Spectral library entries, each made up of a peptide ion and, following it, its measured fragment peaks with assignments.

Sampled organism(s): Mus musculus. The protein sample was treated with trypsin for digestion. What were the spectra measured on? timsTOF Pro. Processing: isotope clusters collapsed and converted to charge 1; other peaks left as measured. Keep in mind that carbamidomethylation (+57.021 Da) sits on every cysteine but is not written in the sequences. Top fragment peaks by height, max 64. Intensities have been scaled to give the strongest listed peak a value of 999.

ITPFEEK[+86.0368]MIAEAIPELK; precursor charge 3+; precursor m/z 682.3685
1) 340.200; I=18
2) 357.212; I=22
3) 359.175; I=17
4) 359.680; I=31
5) 374.169; I=42 int PFE
6) 389.234; I=20 y3
7) 400.230; I=44 y7^2+
8) 435.750; I=24 y8^2+
9) 473.217; I=30
10) 482.241; I=47
11) 486.293; I=478 y4
12) 492.295; I=22 y9^2+
13) 503.211; I=18 int PFEE
14) 504.215; I=21
15) 520.240; I=55
16) 547.696; I=18
17) 574.307; I=48
18) 579.315; I=17
19) 599.377; I=205 y5
20) 600.804; I=17
21) 604.987; I=17
22) 610.994; I=30 y15^3+
23) 631.356; I=18
24) 653.060; I=19
25) 664.875; I=30 y11^2+
26) 670.415; I=514 y6
27) 673.340; I=22
28) 674.814; I=20
29) 680.217; I=22
30) 699.348; I=20
31) 717.347; I=254 b6
32) 723.846; I=17
33) 734.374; I=32
34) 781.451; I=20 y7-18
35) 799.456; I=579 y7
36) 801.916; I=18
37) 830.386; I=26
38) 832.374; I=23
39) 843.439; I=19
40) 848.385; I=319 int PFEEK[+86.0368]M
41) 852.479; I=41 y8-18
42) 870.494; I=999 y8
43) 914.466; I=18
44) 931.474; I=505 b7
45) 961.470; I=237
46) 967.004; I=21
47) 983.582; I=176 y9
48) 1032.516; I=133
49) 1034.490; I=17
50) 1062.518; I=544 b8
51) 1065.510; I=18
52) 1114.625; I=78 y10
53) 1162.558; I=43
54) 1175.601; I=260 b9
55) 1232.591; I=87
56) 1246.640; I=209 b10
57) 1363.216; I=20
58) 1365.650; I=190
59) 1375.679; I=157 b11
60) 1385.664; I=18
61) 1447.727; I=34
62) 1814.942; I=19
63) 1830.954; I=542 y15
64) 1832.966; I=47
Confidence: probable

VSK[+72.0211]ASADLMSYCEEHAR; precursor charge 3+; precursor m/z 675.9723
1) 235.092; I=13
2) 369.214; I=29 b3-18
3) 387.224; I=27 b3
4) 458.272; I=29
5) 459.264; I=14
6) 591.729; I=14 y9^2+
7) 617.344; I=12
8) 640.326; I=11
9) 657.279; I=13
10) 786.828; I=13
11) 801.327; I=23 y6
12) 820.347; I=88 y14^2+
13) 832.359; I=12
14) 845.455; I=15
15) 1051.434; I=12 y8
16) 1410.581; I=15 y11
17) 1481.610; I=21 y12
18) 1568.656; I=69 y13
19) 1640.687; I=104
20) 1839.810; I=144 y15
21) 1926.831; I=139 y16
22) 1926.842; I=75
23) 1956.985; I=15
24) 2007.891; I=46
25) 2023.956; I=14
26) 2025.904; I=999 parent
Confidence: probable

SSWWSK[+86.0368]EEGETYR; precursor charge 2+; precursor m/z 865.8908
1) 229.158; I=13
2) 300.186; I=16
3) 320.128; I=16
4) 329.185; I=13
5) 333.184; I=31
6) 343.139; I=21 b3-18
7) 361.152; I=35 b3
8) 430.120; I=15
9) 439.235; I=30 y3
10) 440.226; I=15
11) 458.228; I=13
12) 503.266; I=12
13) 519.233; I=30
14) 527.315; I=14
15) 533.294; I=12
16) 568.277; I=30 y4
17) 586.310; I=14
18) 604.314; I=16
19) 616.251; I=20 b5-18
20) 625.294; I=124 y5
21) 629.280; I=19
22) 631.304; I=15
23) 634.265; I=16 b5
24) 636.841; I=16
25) 644.313; I=20
26) 672.311; I=29
27) 710.323; I=25
28) 722.314; I=14
29) 729.356; I=14
30) 740.335; I=16
31) 744.358; I=24
32) 754.336; I=58 y6
33) 756.426; I=21
34) 788.393; I=15
35) 789.389; I=36
36) 791.439; I=15
37) 807.379; I=24
38) 815.897; I=17
39) 848.395; I=46 b6
40) 867.880; I=84
41) 868.103; I=30
42) 868.452; I=80
43) 883.380; I=108 y7
44) 977.498; I=81
45) 978.457; I=31
46) 1097.517; I=50 y8
47) 1098.542; I=23
48) 1158.584; I=16
49) 1163.501; I=31 b9
50) 1166.535; I=18 y9-18
51) 1184.548; I=70 y9
52) 1204.612; I=12
53) 1265.538; I=12
54) 1306.691; I=14
55) 1370.629; I=112 y10
56) 1474.612; I=38
57) 1476.797; I=28
58) 1556.717; I=82 y11
59) 1626.741; I=44
60) 1627.641; I=43
61) 1712.761; I=149
62) 1714.897; I=27
63) 1730.775; I=999 parent
64) 1732.914; I=197
Confidence: probable